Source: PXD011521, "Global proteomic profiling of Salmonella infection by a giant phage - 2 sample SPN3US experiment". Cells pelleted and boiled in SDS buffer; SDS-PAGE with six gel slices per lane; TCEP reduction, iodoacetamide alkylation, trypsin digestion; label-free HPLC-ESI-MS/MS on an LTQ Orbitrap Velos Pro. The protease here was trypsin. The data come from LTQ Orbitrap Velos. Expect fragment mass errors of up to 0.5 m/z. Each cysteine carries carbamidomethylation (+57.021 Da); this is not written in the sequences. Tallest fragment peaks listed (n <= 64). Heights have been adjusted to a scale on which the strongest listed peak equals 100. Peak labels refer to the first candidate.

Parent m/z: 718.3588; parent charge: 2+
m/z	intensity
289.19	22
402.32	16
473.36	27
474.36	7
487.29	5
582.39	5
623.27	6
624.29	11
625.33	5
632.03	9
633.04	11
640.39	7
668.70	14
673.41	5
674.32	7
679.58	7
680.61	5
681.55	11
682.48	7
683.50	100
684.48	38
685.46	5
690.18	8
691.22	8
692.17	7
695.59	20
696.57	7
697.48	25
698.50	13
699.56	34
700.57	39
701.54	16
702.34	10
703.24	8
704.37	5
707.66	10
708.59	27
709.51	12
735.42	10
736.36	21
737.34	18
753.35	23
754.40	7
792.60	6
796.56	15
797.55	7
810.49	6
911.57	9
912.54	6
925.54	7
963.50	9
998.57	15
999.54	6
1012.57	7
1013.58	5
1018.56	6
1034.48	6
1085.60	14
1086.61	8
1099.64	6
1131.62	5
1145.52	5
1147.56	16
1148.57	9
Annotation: nothing assigned
Putative peptide: no peptide assigned
Neutral mass: 1434.703 Da